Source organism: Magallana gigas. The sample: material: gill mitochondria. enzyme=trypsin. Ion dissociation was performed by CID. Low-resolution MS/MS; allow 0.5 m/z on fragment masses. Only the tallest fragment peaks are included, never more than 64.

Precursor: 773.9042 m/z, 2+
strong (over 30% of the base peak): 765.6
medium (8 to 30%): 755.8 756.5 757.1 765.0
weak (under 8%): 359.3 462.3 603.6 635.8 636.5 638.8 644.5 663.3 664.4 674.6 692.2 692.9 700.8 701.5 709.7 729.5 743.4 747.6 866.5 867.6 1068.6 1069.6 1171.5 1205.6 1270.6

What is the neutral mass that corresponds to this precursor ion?
The expression (m/z − 1.00728) × 2 evaluates to 1545.794 Da.

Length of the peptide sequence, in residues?
14 residues long.

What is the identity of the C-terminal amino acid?
Lysine [K].

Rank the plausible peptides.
{"QAAAHSDHLQEVLK": "very strong"}

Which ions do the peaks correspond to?
359.3 y3, 603.6 y10^2, 664.4 b7-NH3, 674.6 y12^2, 729.5 y6, 765.0 p-H2O^2, 866.5 y7, 867.6 y7+i, 1068.6 y9, 1069.6 y9+i, 1171.5 b11-NH3

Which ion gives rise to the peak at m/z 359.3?
m/z: 359.3 | Ion: y3 | Description: the last 3 residues (VLK), charge 1+

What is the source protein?
MICOS complex subunit MIC60 (A0A8W8IMY3), residues 427 to 440 (other genes whose proteins hold it: 4).

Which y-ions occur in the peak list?
y3, y6, y7, y9, y10 and y12.

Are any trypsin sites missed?
None present.